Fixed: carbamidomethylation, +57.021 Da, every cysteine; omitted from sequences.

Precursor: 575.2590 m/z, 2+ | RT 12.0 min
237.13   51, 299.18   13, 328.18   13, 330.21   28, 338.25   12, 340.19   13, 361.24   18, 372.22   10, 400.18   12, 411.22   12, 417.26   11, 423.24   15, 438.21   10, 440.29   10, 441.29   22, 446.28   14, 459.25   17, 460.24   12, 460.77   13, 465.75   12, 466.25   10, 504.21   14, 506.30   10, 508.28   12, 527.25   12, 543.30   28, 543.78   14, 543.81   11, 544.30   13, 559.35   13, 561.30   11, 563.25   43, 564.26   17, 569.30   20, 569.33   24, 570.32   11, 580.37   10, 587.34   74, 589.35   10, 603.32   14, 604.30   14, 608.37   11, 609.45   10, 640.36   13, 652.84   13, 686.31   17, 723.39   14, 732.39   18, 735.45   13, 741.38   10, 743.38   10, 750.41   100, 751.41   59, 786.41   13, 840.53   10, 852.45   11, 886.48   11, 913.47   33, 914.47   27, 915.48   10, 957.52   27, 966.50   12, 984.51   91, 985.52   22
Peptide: KSELEYYAM(ox) (99%)
Mass error: -2.2 ppm; Matched intensity: 48%; Bond coverage: 4 of 8; From protein: Large ribosomal subunit protein eL30 (RPL30, P14120); Species: Saccharomyces cerevisiae; Peptide ends: one end was not made by the enzyme
Peaks accounted for:
237.13: y2+
328.18: b3-NH3+
400.18: y3+
440.29: b4-H2O+
441.29: b4-NH3+
563.25: y4+
564.26: y4+ isotope
569.33: b5-H2O+
587.34: b5+
732.39: b6-H2O+
750.41: b6+
751.41: b6+ isotope
913.47: b7+
966.50: b8-H2O+
984.51: b8+
985.52: b8+ isotope

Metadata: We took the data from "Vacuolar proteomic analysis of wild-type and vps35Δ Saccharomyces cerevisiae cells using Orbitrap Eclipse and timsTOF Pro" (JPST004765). Sampled organism(s): Saccharomyces cerevisiae. Vacuoles isolated from stationary-phase yeast cells; label-free LC-MS/MS acquired on Orbitrap Eclipse and timsTOF Pro for cross-validation. Proteins were subjected to digestion with trypsin. Fragment m/z values are accurate only to about 0.5.